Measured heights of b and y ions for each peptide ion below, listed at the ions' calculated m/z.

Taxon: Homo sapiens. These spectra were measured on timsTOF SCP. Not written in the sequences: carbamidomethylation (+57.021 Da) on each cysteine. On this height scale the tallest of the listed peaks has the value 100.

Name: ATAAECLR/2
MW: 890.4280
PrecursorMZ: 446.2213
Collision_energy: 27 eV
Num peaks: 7
288.203 39 y2
448.234 24 y3
577.276 45 y4
648.313 69 y5
717.324 7 b7
719.350 100 y6
820.398 62 y7

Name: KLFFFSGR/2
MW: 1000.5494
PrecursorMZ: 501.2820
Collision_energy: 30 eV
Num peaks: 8
242.186 65 b2
389.255 52 b3
466.241 60 y4
536.323 41 b4
613.309 31 y5
760.378 100 y6
827.445 25 b7
873.462 44 y7

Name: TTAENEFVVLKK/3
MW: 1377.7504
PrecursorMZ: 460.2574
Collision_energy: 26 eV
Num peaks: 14
275.208 81 y2
388.292 82 y3
403.182 49 b4
487.360 100 y4
517.225 39 b5
553.316 71 y9^2
586.429 50 y5
588.835 89 y10^2
639.359 54 y11^2
646.268 36 b6
733.497 30 y6
793.336 39 b7
862.540 45 y7
976.583 27 y8

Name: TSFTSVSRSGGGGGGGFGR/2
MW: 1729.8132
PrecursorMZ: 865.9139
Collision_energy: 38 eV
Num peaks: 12
437.203 20 b4
493.252 41 y5
524.235 59 b5
607.295 80 y7
623.304 61 b6
664.316 33 y8
721.338 26 y9
778.359 30 y10
865.391 23 y11
866.437 100 b8
1067.512 46 b11
1295.597 12 b15

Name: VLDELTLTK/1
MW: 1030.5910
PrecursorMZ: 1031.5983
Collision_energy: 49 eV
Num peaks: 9
328.187 70 b3
361.245 46 y3
462.292 76 y4
570.313 45 b5
575.376 42 y5
671.361 100 b6
704.419 36 y6
784.445 52 b7
819.446 52 y7

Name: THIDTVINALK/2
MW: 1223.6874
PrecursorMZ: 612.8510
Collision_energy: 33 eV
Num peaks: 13
239.114 85 b2
331.234 64 y3
352.198 65 b3
445.277 92 y4
467.225 95 b4
558.361 30 y5
568.273 24 b5
667.341 36 b6
758.477 40 y7
873.504 22 y8
894.468 23 b8
965.505 100 b9
986.588 53 y9

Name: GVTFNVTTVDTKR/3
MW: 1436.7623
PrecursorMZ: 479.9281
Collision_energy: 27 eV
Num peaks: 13
404.262 12 y3
405.213 20 b4
460.264 6 y8^2
519.289 23 y4
590.820 22 y10^2
618.325 14 b6
618.357 18 y5
719.372 17 b7
719.405 12 y6
820.420 15 b8
820.452 100 y7
919.521 10 y8
1033.564 10 y9

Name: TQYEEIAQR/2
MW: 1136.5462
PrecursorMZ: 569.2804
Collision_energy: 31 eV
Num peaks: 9
230.114 59 b2
374.215 59 y3
393.177 91 b3
487.299 67 y4
522.219 21 b4
616.341 62 y5
651.262 79 b5
745.384 86 y6
908.447 100 y7